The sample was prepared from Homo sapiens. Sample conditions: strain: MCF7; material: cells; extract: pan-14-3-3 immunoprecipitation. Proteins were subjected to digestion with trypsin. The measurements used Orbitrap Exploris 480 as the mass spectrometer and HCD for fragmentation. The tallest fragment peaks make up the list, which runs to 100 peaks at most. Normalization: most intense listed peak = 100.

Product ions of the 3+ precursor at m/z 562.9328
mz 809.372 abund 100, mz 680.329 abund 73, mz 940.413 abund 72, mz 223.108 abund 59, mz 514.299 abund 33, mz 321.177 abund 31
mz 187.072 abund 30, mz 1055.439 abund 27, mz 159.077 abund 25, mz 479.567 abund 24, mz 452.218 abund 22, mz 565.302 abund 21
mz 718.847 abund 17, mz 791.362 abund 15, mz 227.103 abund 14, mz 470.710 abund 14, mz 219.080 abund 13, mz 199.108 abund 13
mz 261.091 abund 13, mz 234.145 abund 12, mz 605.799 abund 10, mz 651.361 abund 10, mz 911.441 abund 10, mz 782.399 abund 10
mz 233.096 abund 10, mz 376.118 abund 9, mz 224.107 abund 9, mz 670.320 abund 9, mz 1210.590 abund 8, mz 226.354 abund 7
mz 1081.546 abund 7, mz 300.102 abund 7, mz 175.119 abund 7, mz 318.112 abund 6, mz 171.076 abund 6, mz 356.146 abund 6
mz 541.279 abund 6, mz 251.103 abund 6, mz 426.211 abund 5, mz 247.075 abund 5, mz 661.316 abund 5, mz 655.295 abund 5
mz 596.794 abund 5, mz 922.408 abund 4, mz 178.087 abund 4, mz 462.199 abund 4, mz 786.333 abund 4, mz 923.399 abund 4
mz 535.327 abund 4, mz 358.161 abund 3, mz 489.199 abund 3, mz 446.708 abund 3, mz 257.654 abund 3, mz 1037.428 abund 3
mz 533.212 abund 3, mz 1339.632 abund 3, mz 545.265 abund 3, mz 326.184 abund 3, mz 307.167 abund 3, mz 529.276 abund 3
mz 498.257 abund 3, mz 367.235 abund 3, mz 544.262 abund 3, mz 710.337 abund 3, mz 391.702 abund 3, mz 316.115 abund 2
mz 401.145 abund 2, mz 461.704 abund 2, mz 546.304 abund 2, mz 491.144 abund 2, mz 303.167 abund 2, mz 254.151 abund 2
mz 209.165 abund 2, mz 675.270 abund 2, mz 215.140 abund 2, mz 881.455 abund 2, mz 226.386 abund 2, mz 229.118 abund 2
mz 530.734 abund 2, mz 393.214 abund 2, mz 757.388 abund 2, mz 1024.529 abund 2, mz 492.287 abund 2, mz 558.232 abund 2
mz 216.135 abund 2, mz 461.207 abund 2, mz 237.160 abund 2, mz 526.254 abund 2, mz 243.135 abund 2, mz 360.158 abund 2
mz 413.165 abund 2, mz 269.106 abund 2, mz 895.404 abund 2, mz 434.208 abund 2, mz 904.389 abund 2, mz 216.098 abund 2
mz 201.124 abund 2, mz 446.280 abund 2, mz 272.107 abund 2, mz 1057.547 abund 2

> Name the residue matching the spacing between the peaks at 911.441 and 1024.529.
The spacing comes out at 113.088. That corresponds to leucine or isoleucine (L/I), residue mass 113.084.

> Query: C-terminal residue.
R, that is, arginine.

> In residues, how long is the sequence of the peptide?
Length: 14 residues.

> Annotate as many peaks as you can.
| m/z | ion |
|---|---|
| 175.119 | y1 |
| 223.108 | a2 |
| 251.103 | b2 |
| 257.654 | y4^2 |
| 316.115 | internal-EEG |
| 326.184 | y5^2 |
| 356.146 | internal-PEE |
| 391.702 | y6^2 |
| 413.165 | internal-PEEG |
| 479.567 | y12^3 |
| 514.299 | y4 |
| 526.254 | internal-PEEGL |
| 541.279 | y9^2 |
| 596.794 | y10-H2O^2 |
| 605.799 | y10^2 |
| 651.361 | y5 |
| 655.295 | internal-PEEGLE |
| 661.316 | y11-H2O^2 |
| 670.320 | y11^2 |
| 710.337 | y12-NH3^2 |
| 718.847 | y12^2 |
| 782.399 | y6 |
| 911.441 | y7 |
| 1024.529 | y8 |
| 1081.546 | y9 |
| 1210.590 | y10 |
| 1339.632 | y11 |

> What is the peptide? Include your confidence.
- SYPEEGLEMHPLER: confident
Likely co-fragmented peptide: ADMEDLMSSK [z=2] - b2 187.072, y2 234.145, b3 318.112, y3 321.177, y4 452.218, y5 565.302, b6 675.270, y6 680.329, y7 809.372, y8 940.413, y9 1055.439